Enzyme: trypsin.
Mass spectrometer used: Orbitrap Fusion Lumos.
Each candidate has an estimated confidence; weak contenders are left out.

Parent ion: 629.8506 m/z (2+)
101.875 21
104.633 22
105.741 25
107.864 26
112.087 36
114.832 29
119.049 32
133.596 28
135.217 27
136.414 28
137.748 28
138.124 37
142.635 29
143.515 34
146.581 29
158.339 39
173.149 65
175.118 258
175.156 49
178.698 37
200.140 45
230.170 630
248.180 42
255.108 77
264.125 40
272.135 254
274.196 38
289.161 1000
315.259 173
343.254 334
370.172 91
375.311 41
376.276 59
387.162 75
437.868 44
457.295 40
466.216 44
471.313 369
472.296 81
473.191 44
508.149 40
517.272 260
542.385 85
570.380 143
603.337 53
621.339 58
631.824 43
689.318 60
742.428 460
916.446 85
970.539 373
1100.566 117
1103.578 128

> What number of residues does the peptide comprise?
Number of residues: 9.

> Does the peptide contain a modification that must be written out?
Modified: yes (a TMT 6/10/11-plex tag on the N-terminus).

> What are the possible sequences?
[+229.1629]-LQVGDLDNR
Conf.: almost certain, 99%
Next best: n/a

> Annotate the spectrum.
175.12 [y1], 289.16 [y2], 517.27 [y4], 689.32 [y6], 916.45 [y8], 343.25 [b1], 471.31 [b2], 570.38 [b3], 742.43 [b5], 970.54 [b7], 272.14 [y2-NH3], 387.16 [y3-NH3], 315.26 [a1], 542.39 [a3], 621.34 [p-NH3(2+)], 112.09 [immonium R-NH3], 230.17 [intact tag]

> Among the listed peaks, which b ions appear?
b1, b2, b3, b5 and b7.

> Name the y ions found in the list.
y1, y2, y4, y6 and y8.